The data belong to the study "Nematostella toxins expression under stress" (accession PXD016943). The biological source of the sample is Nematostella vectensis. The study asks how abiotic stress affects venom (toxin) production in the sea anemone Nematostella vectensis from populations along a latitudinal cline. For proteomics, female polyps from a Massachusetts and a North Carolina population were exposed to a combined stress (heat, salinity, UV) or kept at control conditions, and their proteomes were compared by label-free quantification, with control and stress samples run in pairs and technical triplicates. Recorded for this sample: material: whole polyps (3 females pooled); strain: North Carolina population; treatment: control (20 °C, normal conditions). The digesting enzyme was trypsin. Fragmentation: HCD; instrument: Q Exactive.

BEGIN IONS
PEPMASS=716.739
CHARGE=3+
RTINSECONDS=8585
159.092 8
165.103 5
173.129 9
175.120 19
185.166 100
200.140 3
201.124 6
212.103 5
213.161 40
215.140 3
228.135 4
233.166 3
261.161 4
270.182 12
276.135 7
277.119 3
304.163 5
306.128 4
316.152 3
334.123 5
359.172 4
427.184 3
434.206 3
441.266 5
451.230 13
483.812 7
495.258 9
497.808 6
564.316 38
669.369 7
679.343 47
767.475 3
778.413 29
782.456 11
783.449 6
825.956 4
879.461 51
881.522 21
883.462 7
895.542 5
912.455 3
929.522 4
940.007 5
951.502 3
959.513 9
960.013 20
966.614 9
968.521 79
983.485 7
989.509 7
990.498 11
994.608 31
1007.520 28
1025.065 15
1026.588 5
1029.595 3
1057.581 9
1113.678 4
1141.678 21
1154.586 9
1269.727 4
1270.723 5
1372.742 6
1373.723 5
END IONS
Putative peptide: VLGLDRLNLFQTVDLFER, very strong
Elemental formula: C98H158N26O28; Matched intensity: 86%; From protein: Calponin-homology (CH) domain-containing protein (NEMVEDRAFT_v1g200103, A7RPE4); Position in protein: 104-121; Protein's organism: Nematostella vectensis; Order not shown by the fragments: R6-L7
Ion assignments: {"a2": 185.166, "y16(2+)": 968.521, "y7": 879.461, "y5": 679.343, "b2": 213.161, "y4": 564.316, "b9": 994.608, "y6": 778.413, "y8": 1007.520, "b8": 881.522, "b10": 1141.678, "y16-17(2+)": 960.013, "y1": 175.120, "y17(2+)": 1025.065, "y3": 451.230, "b3": 270.182, "y8-17": 990.498, "y16-18(2+)": 959.513, "internal-TV-28": 173.129, "a9": 966.614, "y9": 1154.586, "y8-18(2+)": 495.258, "y8-18": 989.509, "internal-FQ": 276.135, "y14(2+)": 883.462, "internal-TV": 201.124, "b9(2+)": 497.808, "y15(2+)": 940.007, "b11 M+1": 1270.723, "y2": 304.163, "b8(2+)": 441.266, "y13(2+)": 825.956, "internal-LN": 228.135, "b11": 1269.727, "a10": 1113.678, "internal-LF": 261.161, "internal-LF-28": 233.166, "y3-17": 434.206, "internal-LN-28": 200.140, "b7": 767.475, "internal-FE": 277.119, "internal-TVD": 316.152}